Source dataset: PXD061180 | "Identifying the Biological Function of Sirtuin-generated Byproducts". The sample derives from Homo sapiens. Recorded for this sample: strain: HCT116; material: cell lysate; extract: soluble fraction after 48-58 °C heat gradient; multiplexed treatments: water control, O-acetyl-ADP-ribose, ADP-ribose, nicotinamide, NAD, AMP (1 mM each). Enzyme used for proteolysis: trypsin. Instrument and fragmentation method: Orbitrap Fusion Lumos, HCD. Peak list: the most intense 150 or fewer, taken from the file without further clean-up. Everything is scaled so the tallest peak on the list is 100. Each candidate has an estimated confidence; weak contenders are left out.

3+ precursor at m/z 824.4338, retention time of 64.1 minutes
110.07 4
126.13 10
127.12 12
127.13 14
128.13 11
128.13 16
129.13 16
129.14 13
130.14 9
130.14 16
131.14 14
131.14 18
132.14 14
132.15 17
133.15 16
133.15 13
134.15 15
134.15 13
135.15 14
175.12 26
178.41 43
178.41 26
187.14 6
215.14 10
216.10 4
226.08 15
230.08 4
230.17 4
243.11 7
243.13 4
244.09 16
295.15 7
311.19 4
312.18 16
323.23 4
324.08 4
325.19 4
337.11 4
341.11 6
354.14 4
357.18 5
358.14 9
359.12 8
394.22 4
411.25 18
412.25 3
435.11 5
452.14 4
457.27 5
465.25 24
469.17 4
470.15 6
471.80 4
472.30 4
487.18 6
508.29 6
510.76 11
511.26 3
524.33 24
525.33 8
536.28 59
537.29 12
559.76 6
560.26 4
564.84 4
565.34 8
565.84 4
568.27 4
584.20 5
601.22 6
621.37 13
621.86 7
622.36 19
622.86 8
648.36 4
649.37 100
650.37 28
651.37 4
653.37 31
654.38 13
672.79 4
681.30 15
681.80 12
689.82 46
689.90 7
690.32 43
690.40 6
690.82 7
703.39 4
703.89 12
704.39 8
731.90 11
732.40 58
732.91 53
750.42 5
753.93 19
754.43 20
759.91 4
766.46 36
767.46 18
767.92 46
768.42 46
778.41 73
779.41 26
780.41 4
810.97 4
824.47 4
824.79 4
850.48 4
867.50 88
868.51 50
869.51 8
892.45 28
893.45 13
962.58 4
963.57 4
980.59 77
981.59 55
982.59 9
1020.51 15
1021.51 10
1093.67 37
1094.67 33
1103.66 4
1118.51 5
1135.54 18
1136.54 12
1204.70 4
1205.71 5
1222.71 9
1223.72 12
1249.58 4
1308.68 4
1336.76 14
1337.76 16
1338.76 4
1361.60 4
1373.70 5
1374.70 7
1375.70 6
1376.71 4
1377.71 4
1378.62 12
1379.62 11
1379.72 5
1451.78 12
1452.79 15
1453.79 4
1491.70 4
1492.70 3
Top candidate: [TMTpro]-C[Carbamidomethyl]AIENQDNELLTLEIVHR [0.99]
Mass error: -0.6 ppm
Share of listed intensity explained: 69%
Bonds covered: 17 of 17
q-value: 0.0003
Protein match: AP-1 complex subunit sigma-3 (AP1S3, Q96PC3)
Observed mass: 2470.280 Da
Peptide ends: one end was not made by the enzyme
Residues whose order the peaks leave open: none
Marked peaks: 649.37 = b3, 867.50 = y7, 980.59 = y8, 778.41 = b4, 536.28 = b2, 981.59 = y8 isotope, 868.51 = y7 isotope, 1093.67 = y9, 766.46 = y6, 1094.67 = y9 isotope, 653.37 = y5, 650.37 = b3 isotope, 892.45 = b5, 779.41 = b4 isotope, 175.12 = y1, 524.33 = y4, 465.25 = b1, 1135.54 = b7, 131.14 = reporter ion, 767.46 = y6 isotope, 411.25 = y3, 132.15 = reporter ion, 128.13 = reporter ion, 129.13 = reporter ion, 133.15 = reporter ion, 244.09 = internal EN, 312.18 = y2, 130.14 = reporter ion, 1337.76 = y11 isotope, 134.15 = reporter ion, 1020.51 = b6, 226.08 = internal EN-H2O, 1452.79 = y12 isotope, 132.14 = reporter ion, 1336.76 = y11, 135.15 = reporter ion, 131.14 = reporter ion, 127.13 = reporter ion, 621.37 = a3, 654.38 = y5 isotope, 134.15 = reporter ion, 133.15 = reporter ion, 893.45 = b5 isotope, 129.14 = reporter ion, 1136.54 = b7 isotope, 1451.78 = y12, 1223.72 = y10 isotope, 127.12 = reporter ion, 1378.62 = b9, 537.29 = b2 isotope, 128.13 = reporter ion, 1379.62 = b9 isotope, 126.13 = reporter ion, 1021.51 = b6 isotope, 215.14 = internal LT, 130.14 = reporter ion, 1222.71 = y10, 982.59 = y8 2nd isotope, 358.14 = internal NQD, 359.12 = internal DNE, 525.33 = y4 isotope, 869.51 = y7 2nd isotope, 295.15 = y2-NH3, 243.11 = internal NQ, 508.29 = a2, 341.11 = internal DNE-H2O, 187.14 = internal LT-CO, 487.18 = internal ENQD, 1118.51 = b7-NH3, 750.42 = a4, 457.27 = internal ELLT, 1205.71 = y10-H2O isotope, 357.18 = internal IEN, 850.48 = y7-NH3, 1204.70 = y10-H2O, 963.57 = y8-NH3, 1338.76 = y11 2nd isotope, 1361.60 = b9-NH3, 1453.79 = y12 2nd isotope, 216.10 = internal EN-CO, 1249.58 = b8, 110.07 = imm H, 394.22 = y3-NH3, 243.13 = internal IE, 1491.70 = b10, 780.41 = b4 2nd isotope, 962.58 = y8-H2O, 230.08 = internal DN, 651.37 = b3 2nd isotope, 412.25 = y3 isotope, 1492.70 = b10 isotope